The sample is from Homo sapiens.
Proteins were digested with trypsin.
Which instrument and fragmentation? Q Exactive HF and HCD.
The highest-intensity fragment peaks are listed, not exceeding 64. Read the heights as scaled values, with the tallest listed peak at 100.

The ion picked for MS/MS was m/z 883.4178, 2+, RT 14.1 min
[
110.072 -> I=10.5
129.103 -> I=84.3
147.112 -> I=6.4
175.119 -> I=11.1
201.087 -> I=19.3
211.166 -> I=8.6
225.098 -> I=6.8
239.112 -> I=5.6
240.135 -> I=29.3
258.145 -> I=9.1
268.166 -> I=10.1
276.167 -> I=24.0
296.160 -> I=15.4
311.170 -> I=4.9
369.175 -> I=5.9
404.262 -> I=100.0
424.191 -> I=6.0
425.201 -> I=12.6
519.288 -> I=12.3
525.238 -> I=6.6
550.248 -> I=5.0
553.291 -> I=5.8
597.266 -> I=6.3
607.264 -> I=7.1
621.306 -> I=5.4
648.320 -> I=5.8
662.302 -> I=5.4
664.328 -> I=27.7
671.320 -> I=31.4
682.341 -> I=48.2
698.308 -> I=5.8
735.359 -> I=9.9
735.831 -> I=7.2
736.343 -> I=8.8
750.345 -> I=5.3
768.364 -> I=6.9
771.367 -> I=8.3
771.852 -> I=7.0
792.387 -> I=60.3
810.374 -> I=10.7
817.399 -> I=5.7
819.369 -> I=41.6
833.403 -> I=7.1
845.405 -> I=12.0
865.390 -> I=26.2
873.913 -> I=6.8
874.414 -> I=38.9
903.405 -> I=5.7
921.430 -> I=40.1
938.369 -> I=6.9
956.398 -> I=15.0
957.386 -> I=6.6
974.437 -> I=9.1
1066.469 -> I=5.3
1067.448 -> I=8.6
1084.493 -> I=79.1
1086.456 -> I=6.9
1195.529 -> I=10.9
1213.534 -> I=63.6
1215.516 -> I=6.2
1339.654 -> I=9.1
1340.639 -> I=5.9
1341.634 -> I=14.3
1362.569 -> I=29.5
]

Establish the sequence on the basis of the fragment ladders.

At charge 2+, a precursor m/z of 883.4178 gives a neutral mass of 1764.821 Da.

y series from the C-terminal end, starting value H2O + H+ (19.018):
y1 147.112: +128.094 = K
y3 404.262: +257.150 = a gap consistent with E + K, or R + T
y4 519.288: +115.026 = D
y5 648.320: +129.032 = E
y6 735.359: +87.039 = S
y7 792.387: +57.028 = G
y8 921.430: +129.043 = E
y9 1084.493: +163.063 = Y
y10 1213.534: +129.041 = E
y11 1341.634: +128.100 = K
Subtract the last y ion from the whole peptide (MH+): 424.19 = a gap, left open

b-ion ladder, read starting at the N-terminus, from a single proton (1.007):
b? 296.160: +295.153 = a gap, left open
b? 425.201: +129.041 = E
b? 553.291: +128.090 = K
b? 682.341: +129.050 = E
b? 845.405: +163.064 = Y
b? 974.437: +129.032 = E
b? 1362.569: +388.132 = a gap, left open
The whole peptide (MH+ - H2O) lies 385.25 above the last b ion, matching a gap, left open

So far the sequence reads <gap 295.153>EKEYEGSED<gap 257.150>K, with masses in place of the unread parts.

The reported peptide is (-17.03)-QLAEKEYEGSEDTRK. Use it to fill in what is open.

295.153 Da is (-17.03)-QLA, whose residues add up to 295.153.
257.150 Da is TR, whose residues add up to 257.149.
Peptide mass: 1764.817 Da (calculated).

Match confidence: very high
Explained peaks:
129.10 y1-H2O
147.11 y1
201.09 AE internal
240.14 EK-H2O internal
258.15 EK internal
268.17 a3
296.16 b3
404.26 y3
425.20 b4
519.29 y4
550.25 EKEY internal
553.29 b5
607.26 y10^2
648.32 y5
662.30 y11-H2O^2
664.33 b6-H2O
671.32 y11^2
682.34 b6
735.36 y6
735.83 y12^2
771.37 y13^2
792.39 y7
810.37 b14^2
845.41 b7
874.41 precursor-H2O^2
903.41 y8-H2O
921.43 y8
974.44 b8
1066.47 y9-H2O
1067.45 y9-NH3
1084.49 y9
1195.53 y10-H2O
1213.53 y10
1341.63 y11
1362.57 b12